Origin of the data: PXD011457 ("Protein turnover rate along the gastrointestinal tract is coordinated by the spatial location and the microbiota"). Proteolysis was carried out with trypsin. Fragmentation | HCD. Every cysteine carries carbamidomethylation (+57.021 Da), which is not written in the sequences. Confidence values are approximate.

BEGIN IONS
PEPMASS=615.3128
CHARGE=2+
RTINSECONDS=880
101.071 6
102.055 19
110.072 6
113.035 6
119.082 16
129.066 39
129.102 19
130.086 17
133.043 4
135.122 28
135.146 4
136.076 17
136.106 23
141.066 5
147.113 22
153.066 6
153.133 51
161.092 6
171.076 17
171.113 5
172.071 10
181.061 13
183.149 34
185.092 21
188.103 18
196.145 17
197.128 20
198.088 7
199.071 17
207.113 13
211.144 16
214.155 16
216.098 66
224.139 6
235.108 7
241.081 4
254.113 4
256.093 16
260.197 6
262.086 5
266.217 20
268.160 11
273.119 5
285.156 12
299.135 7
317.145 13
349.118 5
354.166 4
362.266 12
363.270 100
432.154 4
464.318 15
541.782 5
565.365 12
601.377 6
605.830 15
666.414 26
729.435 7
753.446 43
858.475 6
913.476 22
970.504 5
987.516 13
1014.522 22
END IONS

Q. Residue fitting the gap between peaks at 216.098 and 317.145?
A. The gap comes to 101.047. The residue that fits is threonine (T), residue mass 101.048.

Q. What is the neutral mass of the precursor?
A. Taking the proton mass 1.00728 off the m/z and then multiplying by 2 gives 1228.611 Da.

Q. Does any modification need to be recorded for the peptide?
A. Yes; a heavy SILAC label on K11.

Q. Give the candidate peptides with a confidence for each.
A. TNTCSTTTPLK[+6.0201]
Chance of being right: 0.99

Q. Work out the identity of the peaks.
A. 363.270 (y3); 216.098 (b2); 153.133 (y1); 753.446 (y7); 183.149 (internal PL-CO); 135.122 (y1-H2O); 666.414 (y6); 136.106 (y1-NH3); 913.476 (y8); 1014.522 (y9); 266.217 (y2); 188.103 (a2); 199.071 (b2-NH3); 211.144 (internal PL); 464.318 (y4); 317.145 (b3); 565.365 (y5); 299.135 (b3-H2O); 198.088 (b2-H2O); 349.118 (internal TCS); 262.086 (internal TC); 133.043 (imm. C(cam))

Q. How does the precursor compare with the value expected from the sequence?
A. The theoretical value, m/z 615.3105, yields a relative error of +3.7 ppm.

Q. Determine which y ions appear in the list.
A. y1, y2, y3, y4, y5, y6, y7, y8 and y9.

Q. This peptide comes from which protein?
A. EP1 (Lypd8l, Q6YI28), residues 135 to 145.